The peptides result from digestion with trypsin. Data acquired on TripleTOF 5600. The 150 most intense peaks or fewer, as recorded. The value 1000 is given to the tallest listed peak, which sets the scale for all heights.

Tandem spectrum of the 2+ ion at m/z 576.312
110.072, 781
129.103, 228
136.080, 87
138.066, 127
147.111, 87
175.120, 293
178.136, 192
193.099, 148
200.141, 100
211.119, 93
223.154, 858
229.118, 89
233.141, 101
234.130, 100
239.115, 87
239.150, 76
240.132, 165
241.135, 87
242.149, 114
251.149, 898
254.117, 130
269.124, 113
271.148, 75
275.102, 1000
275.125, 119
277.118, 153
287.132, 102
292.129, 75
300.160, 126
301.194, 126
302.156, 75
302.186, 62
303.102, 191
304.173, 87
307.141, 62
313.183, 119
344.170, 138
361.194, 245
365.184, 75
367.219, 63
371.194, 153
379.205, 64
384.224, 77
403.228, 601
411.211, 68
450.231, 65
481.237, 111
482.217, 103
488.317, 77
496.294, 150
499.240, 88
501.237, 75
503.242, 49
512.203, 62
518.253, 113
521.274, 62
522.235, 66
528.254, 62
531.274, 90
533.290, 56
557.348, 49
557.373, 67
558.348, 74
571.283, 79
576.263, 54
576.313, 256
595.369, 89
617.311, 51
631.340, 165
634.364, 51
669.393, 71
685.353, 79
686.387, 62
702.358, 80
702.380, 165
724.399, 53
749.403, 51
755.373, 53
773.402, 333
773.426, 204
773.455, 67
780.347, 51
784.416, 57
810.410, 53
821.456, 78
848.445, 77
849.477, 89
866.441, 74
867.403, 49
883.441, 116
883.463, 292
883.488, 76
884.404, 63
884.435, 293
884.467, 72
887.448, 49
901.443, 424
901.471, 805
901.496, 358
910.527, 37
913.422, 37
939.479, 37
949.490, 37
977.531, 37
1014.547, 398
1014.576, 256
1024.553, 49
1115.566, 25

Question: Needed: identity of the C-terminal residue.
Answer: Arginine, R.

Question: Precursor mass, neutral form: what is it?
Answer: 1150.609 Da, from (m/z − 1.00728) × 2.

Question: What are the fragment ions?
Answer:
y1 +R	175.12
y3 +VE	403.23
y4 +D	518.25
y5 +L	631.34
y6 +A	702.38
y7 +A	773.43
y8 +Q	901.47
y9 +L	1014.55
b2 +HL	251.15
b3 +Q	379.21
b5 +AA	521.27
b6 +L	634.36
b7 +D	749.40
b8 +V	848.45
y2-17	287.13
y4-17	501.24
y6-17	685.35
y8-18	883.46
y8-17	884.44
b2-18	233.14
b3-18	361.19
a2	223.15
precursor^2+	576.31
internal LD	229.12
internal LQ	242.15
internal LQA	313.18
internal LQAA	384.22
imm(H)	110.07

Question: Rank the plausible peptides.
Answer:
1) HLQAALDVER | 99%